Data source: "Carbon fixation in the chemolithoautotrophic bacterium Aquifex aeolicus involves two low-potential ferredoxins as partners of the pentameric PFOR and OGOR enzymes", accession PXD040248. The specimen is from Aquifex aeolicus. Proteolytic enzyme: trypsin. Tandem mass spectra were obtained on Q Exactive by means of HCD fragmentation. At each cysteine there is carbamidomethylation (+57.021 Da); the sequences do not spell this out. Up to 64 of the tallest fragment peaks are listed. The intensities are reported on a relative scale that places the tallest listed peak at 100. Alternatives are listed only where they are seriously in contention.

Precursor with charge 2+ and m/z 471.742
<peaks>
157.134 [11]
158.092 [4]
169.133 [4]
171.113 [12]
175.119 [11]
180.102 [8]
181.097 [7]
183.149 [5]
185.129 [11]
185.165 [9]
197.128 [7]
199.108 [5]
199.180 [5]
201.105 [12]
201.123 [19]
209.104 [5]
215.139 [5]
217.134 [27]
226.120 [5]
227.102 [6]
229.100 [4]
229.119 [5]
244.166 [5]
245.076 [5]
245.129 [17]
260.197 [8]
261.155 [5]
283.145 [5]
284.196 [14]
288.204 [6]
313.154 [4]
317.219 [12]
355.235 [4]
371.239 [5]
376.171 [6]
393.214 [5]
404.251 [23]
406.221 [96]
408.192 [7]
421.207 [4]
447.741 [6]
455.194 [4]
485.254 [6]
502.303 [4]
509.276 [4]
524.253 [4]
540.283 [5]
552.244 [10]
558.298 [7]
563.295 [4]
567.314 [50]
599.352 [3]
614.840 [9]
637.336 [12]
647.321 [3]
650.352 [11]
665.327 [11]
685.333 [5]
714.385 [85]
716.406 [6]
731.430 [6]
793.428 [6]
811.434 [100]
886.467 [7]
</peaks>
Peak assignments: y2 = 260.197 | y3 = 317.219 | y4 = 404.251 | y5 = 567.314 | y6 = 714.385 | y7 = 811.434 | y7 2+ = 406.221 | b2 = 229.100 | b3 = 376.171 | y7-H2O = 793.428 | a2 = 201.105 | GI internal = 171.113 | PF-CO internal = 217.134 | PF internal = 245.129 | PFY internal = 408.192 | YSGI internal = 421.207 | FYSG internal = 455.194 | PFYSG internal = 552.244 | PFYSGI internal = 665.327
Proposed sequence: MPFYSGIK
How sure: 50%
Could also be: MPFYSGLK 50%
Neutral mass: 941.469 Da